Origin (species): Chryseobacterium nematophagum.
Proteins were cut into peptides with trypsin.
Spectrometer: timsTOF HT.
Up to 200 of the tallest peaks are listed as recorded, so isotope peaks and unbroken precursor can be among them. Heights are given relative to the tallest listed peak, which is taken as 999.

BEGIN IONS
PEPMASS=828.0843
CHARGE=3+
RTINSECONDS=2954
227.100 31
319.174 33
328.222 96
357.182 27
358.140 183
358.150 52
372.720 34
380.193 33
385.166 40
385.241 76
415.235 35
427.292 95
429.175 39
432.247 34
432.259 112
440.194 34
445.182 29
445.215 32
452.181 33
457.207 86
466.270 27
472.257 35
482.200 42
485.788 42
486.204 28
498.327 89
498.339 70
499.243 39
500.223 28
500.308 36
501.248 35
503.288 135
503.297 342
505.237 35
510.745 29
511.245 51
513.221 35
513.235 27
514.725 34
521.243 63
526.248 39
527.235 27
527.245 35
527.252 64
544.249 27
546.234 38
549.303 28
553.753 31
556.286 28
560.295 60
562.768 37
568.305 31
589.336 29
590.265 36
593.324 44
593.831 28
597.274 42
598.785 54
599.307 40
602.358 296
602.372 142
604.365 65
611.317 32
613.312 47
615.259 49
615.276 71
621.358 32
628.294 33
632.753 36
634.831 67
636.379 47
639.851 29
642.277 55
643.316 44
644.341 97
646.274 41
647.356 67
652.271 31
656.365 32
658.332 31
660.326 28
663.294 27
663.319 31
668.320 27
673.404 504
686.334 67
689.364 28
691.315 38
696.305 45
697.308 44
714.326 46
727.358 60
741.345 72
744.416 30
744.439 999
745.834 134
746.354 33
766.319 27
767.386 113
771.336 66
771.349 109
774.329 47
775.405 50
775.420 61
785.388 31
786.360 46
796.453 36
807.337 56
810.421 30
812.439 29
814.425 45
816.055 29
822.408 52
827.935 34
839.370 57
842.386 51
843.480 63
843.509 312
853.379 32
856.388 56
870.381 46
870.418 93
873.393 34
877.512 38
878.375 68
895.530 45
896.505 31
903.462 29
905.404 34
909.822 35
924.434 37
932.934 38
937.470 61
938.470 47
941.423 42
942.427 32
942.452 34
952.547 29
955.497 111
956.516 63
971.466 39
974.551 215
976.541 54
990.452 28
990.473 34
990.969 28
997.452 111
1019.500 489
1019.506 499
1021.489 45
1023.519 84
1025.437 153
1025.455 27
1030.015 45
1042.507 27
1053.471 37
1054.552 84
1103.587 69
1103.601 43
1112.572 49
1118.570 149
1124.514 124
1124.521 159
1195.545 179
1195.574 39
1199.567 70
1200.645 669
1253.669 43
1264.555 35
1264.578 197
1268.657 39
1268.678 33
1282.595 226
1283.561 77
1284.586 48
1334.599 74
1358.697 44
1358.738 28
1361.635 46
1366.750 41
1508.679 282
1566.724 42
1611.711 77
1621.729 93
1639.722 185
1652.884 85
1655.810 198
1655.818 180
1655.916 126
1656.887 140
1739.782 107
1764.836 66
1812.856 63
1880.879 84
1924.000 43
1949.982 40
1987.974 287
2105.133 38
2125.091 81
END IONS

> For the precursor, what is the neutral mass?
The neutral mass is 2481.231 Da, from (m/z − 1.00728) × 3.

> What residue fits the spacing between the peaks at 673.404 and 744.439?
Gap 71.035: alanine (A), residue mass 71.037.

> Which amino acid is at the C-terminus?
Arginine, i.e. R.

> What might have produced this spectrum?
ADGNPNTHAFVASPEMVAAVAISGR (confidence 99%)

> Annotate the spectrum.
- y3, 319.174
- b4, 358.140
- y8(2+), 372.720
- y4-17, 415.235
- y4, 432.259
- y5, 503.297
- b10(2+), 513.221
- b11-18(2+), 553.753
- b11(2+), 562.768
- y6, 602.358
- y13(2+), 644.341
- b7-18, 652.271
- y7-17, 656.365
- int. PNTHAF, 668.320
- y7, 673.404
- y8, 744.439
- b15-18(2+), 745.834
- b8, 807.337
- precursor-17(3+), 822.408
- y9, 843.509
- b9, 878.375
- b18(2+), 905.404
- y10-18, 956.516
- y10, 974.551
- b20(2+), 990.473
- b20(2+)+i, 990.969
- a10, 997.452
- b10, 1025.437
- y21-17(2+), 1054.552
- y11, 1103.587
- b11, 1124.514
- b12, 1195.545
- y12, 1200.645
- b13-18, 1264.578
- b13, 1282.595
- y14, 1358.697
- b14-18, 1361.635
- b15, 1508.679
- b16-18, 1621.729
- b16, 1639.722
- b19, 1880.879
- y21, 2125.091

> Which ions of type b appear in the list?
b4, b8, b9, b10, b11, b12, b13, b15, b16, b18, b19 and b20.

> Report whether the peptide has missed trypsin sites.
No, none.